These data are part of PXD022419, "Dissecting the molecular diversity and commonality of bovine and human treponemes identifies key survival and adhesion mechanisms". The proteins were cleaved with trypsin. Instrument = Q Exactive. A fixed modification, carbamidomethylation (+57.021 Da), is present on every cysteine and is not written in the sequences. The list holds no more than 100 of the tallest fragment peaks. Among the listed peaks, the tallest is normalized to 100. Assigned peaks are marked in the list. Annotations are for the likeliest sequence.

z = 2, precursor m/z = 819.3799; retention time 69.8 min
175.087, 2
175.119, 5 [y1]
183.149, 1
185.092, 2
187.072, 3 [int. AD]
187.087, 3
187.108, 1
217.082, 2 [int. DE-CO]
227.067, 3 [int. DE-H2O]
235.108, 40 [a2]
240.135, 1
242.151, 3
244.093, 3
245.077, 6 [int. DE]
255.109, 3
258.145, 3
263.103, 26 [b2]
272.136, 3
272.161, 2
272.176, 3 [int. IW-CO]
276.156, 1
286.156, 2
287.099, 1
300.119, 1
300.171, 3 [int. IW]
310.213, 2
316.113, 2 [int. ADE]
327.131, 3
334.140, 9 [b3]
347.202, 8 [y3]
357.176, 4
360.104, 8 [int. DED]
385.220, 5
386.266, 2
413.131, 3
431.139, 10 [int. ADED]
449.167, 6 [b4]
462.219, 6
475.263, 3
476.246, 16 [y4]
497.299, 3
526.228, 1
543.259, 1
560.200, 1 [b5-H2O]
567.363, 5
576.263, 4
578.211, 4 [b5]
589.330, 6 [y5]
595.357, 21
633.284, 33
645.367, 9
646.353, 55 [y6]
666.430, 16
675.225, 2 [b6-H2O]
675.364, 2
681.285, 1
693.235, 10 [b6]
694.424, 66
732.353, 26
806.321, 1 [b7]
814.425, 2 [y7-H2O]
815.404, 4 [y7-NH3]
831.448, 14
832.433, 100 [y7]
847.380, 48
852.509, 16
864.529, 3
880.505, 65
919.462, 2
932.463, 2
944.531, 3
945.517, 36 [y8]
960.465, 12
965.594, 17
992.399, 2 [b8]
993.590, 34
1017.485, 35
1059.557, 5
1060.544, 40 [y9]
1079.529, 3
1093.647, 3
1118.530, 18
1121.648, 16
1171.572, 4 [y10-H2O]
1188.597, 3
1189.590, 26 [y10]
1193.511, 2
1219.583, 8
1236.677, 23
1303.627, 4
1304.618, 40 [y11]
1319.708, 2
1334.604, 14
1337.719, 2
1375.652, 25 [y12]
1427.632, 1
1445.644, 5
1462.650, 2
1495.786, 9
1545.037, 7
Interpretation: DFADEDIWGIQ[Deamidated]TAR (confidence 99%)
PTMs: deamidation on Q11
Molecular formula: C72H104N18O26
Calculated mass: 1636.7369 Da
Precursor error: +5.1 ppm
Intensity explained: 45%